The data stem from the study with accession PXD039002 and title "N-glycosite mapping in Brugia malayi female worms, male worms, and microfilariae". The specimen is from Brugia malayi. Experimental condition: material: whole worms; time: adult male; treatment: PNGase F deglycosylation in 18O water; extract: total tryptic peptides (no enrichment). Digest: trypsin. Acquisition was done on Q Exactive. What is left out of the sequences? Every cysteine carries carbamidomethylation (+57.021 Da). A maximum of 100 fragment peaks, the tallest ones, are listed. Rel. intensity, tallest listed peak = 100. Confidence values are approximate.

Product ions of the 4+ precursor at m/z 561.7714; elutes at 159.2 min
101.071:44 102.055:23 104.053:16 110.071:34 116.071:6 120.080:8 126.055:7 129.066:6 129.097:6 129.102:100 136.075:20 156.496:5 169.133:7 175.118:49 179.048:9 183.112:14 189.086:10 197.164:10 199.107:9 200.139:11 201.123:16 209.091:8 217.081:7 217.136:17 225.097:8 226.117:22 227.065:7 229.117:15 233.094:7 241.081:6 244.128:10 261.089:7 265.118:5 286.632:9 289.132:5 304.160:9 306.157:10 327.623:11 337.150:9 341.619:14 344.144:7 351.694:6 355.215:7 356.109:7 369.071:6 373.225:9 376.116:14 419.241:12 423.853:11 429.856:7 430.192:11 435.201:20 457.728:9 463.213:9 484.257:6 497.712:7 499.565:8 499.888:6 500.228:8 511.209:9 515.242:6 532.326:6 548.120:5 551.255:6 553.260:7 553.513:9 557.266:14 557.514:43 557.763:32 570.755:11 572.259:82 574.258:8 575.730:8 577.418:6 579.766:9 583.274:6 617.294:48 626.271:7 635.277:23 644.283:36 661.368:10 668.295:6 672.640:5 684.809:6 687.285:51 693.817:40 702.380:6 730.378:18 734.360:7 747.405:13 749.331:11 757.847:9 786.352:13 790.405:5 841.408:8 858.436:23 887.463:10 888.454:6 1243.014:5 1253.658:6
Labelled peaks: y1 at 175.118, y2 at 304.160, y3 at 435.201, y4 at 572.259, y4^2+ at 286.632, y5 at 687.285, y5^2+ at 344.144, y6 at 786.352, y7^2+ at 457.728, y8^2+ at 515.242, y9^2+ at 579.766, y10^2+ at 644.283, y10^3+ at 429.856, y11^2+ at 693.817, y12^2+ at 757.847, y16^3+ at 668.295, b3 at 373.225, b5 at 617.294, b6 at 730.378, b7 at 858.436, y9-18^2+ at 570.755, y10-18^2+ at 635.277, y11-18^2+ at 684.809, y12-17^2+ at 749.331, b3-18 at 355.215, b4-18 at 484.257, b7-17 at 841.408, a6 at 702.380, parent-18^4+ at 557.266, parent-17^4+ at 557.514, internal DL-28 at 201.123, internal DL at 229.117, internal ME-28 at 233.094, internal DK at 244.128, internal ME at 261.089, internal MED at 376.116, Q immonium at 101.071, E immonium at 102.055, M immonium at 104.053, H immonium at 110.071, y10^3+ iso1 at 430.192, parent-17^4+ iso1 at 557.763
Top candidate: KLMEDLQVEEDKVN(+0.98)HMER, 0.99
Theoretical neutral mass: 2243.0562 Da
Cleavages seen: 15 of 17
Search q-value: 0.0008
Protein: BMA-MYO-3 (Bma-myo-3, A0A1P6BIP7)
Residues: 1019-1036